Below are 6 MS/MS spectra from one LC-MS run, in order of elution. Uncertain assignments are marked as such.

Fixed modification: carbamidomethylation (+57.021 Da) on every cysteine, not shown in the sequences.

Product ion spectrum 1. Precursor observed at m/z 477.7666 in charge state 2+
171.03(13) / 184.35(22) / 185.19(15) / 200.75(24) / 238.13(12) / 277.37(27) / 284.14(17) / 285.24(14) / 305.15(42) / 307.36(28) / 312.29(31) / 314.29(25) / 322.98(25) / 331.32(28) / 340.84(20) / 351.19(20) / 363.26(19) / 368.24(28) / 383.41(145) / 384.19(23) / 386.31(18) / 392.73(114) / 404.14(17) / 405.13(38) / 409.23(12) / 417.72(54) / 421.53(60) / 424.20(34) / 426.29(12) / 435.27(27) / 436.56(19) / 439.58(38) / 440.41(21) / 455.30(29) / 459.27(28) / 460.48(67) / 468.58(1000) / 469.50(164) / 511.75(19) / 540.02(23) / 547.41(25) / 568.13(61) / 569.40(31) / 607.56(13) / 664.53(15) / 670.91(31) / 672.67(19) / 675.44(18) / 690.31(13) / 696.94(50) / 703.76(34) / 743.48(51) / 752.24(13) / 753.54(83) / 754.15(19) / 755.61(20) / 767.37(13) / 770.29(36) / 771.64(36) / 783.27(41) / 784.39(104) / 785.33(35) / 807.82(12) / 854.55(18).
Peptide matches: unassigned

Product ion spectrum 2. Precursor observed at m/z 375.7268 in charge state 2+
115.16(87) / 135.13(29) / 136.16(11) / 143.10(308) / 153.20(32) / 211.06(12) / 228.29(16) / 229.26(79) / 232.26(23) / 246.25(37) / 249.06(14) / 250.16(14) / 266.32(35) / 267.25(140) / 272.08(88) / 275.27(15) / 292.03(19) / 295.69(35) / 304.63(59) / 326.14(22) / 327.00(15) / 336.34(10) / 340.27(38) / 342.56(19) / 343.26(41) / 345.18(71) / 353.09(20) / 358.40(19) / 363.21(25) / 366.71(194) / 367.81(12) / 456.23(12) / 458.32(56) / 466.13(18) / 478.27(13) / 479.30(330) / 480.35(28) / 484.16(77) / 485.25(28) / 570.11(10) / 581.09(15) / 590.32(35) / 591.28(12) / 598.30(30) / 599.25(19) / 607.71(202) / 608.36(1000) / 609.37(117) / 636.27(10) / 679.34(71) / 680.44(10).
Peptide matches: unknown

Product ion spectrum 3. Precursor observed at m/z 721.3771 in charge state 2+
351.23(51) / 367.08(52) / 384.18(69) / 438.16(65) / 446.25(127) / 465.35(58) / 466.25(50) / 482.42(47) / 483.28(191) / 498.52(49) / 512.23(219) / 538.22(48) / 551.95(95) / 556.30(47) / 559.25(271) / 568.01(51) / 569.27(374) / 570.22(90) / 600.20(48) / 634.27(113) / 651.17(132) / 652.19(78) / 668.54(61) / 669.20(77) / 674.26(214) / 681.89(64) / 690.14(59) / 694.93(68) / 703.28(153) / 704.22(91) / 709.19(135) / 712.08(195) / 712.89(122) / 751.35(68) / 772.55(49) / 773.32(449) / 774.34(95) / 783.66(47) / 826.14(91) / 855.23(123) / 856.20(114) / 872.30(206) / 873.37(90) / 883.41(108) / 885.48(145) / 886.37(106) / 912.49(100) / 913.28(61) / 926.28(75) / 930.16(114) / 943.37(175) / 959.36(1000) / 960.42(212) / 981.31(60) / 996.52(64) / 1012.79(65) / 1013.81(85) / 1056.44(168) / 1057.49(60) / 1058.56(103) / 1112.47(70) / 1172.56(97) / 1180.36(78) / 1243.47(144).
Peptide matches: unknown

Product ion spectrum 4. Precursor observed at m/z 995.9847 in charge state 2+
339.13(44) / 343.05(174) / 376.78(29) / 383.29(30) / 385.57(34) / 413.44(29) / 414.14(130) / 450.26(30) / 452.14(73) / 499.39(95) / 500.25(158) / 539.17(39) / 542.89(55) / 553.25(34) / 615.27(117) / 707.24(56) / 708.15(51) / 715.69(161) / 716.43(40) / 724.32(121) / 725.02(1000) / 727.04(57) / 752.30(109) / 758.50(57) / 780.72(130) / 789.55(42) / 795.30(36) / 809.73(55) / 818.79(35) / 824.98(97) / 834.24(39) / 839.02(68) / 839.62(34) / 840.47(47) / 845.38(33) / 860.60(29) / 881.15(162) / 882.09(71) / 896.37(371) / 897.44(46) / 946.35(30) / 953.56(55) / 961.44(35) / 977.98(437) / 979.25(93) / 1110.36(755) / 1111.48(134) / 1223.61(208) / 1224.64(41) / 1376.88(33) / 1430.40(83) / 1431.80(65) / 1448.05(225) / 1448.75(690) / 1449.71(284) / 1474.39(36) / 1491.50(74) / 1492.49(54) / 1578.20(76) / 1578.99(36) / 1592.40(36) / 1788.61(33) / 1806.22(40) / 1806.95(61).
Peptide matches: unknown

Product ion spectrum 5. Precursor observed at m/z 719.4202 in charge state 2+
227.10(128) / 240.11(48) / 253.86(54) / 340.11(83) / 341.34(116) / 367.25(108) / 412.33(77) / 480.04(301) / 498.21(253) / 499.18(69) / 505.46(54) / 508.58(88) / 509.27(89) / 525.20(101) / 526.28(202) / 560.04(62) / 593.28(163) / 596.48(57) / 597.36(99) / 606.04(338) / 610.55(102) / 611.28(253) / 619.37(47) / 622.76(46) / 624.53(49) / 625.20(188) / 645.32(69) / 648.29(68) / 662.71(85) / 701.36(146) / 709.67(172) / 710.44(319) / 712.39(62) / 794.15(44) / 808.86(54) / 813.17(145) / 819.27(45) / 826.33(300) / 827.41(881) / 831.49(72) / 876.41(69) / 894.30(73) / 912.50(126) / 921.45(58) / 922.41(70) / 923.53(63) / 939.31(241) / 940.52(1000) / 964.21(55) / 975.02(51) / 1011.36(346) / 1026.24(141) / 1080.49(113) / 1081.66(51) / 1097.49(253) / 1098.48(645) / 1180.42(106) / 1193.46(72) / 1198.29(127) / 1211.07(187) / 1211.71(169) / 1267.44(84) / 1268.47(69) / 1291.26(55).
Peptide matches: not identified

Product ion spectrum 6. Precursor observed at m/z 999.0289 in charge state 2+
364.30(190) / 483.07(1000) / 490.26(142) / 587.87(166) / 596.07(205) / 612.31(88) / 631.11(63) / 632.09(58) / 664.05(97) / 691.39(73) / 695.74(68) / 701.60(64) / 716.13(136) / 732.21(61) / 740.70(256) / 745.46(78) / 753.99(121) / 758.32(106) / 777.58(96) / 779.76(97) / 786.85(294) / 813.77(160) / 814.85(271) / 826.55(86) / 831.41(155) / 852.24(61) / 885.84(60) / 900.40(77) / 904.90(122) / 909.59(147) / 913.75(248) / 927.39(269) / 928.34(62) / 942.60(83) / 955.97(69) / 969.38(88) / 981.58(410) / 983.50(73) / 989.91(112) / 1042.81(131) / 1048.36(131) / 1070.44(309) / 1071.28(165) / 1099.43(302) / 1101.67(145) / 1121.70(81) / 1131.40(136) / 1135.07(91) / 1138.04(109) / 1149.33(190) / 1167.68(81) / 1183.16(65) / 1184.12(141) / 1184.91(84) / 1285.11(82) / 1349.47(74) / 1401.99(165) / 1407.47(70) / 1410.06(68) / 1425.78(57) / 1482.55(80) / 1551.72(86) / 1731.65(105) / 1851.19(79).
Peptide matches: {"(-17.03)-QWQGLSSKGDLPQVEITK": 0.99}
Matched peaks: b4 at 483.07, y4 at 490.26, b5 at 596.07, y13^2+ at 701.60, y14^2+ at 758.32, y15-H2O^2+ at 777.58, y15^2+ at 786.85, y8-H2O at 909.59, y8 at 927.39, y8 isotope at 928.34, parent-H2O^2+ at 989.91, b10 at 1070.44, b10 isotope at 1071.28, y10 at 1099.43

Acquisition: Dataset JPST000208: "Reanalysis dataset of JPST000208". The origin of the sample is Homo sapiens. SILAC-labelled cell lysates (SW480 light, SW620 heavy) mixed, digested, separated by strong cation exchange fractionation followed by reversed-phase nanoLC-MS/MS with CID on an LTQ Orbitrap Velos. Sample details: material: cultured cells; health: colorectal cancer; mixed cell lines: SW480 (non-metastatic) and SW620 (metastatic). The proteins underwent trypsin digestion. Spectrometer: LTQ Orbitrap Velos. Fragment tolerance: 0.5 m/z.